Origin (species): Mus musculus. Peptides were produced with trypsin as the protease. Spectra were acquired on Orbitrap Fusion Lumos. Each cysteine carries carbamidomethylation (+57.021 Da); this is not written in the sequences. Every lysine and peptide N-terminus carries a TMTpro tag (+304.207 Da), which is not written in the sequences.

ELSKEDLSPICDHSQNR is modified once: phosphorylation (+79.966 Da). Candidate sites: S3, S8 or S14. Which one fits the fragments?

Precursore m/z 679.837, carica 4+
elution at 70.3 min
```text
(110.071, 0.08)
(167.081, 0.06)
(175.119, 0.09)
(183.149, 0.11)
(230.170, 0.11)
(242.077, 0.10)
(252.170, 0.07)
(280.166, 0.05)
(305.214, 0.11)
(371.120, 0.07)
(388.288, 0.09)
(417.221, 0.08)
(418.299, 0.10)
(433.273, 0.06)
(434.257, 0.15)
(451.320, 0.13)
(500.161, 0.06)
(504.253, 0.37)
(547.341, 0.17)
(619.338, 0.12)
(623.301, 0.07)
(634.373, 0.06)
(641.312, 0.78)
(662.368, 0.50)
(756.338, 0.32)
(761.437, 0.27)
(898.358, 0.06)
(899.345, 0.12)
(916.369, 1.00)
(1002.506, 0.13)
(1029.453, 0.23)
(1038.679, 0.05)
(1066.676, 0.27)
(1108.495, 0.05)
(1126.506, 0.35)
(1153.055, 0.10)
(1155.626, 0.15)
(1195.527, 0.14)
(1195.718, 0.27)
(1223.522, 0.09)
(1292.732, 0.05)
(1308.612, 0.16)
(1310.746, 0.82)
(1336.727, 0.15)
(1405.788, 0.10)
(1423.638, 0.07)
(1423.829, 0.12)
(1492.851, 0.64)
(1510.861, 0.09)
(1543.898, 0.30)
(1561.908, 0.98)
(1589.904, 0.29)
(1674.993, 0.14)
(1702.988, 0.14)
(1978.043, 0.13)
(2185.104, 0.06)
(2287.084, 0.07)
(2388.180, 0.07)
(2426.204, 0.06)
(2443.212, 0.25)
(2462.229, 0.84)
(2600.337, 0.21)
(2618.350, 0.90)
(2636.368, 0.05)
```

The modification must be on S8, not on S3, to fit b4 at 1066.676, b5 at 1195.718 and b6 at 1310.746. The assignment to S8 agrees with y4 at 504.253, y5 at 641.312 and y7 at 916.369, while the assignment to S14 does not. S8 carries the modification: ELSKEDLS[+79.9663]PICDHSQNR.

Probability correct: 99%
Peak annotations: 110.071 -> imm H; 175.119 -> y1; 305.214 -> cleaved tag; 417.221 -> y3; 434.257 -> b1; 504.253 -> y4; 547.341 -> b2; 623.301 -> y5-H2O; 634.373 -> b3; 641.312 -> y5; 756.338 -> y6; 898.358 -> y7-H2O; 899.345 -> y7-NH3; 916.369 -> y7; 1029.453 -> y8; 1038.679 -> a4; 1066.676 -> b4; 1108.495 -> y9-H2O; 1126.506 -> y9; 1195.527 -> y10-H3PO4; 1195.718 -> b5; 1292.732 -> b6-H2O; 1308.612 -> y11-H3PO4; 1310.746 -> b6; 1423.638 -> y12-H3PO4; 1423.829 -> b7; 1492.851 -> b8-H3PO4; 1589.904 -> b9-H3PO4; 1702.988 -> b10-H3PO4; 1978.043 -> b12-H3PO4; 2185.104 -> y16-H3PO4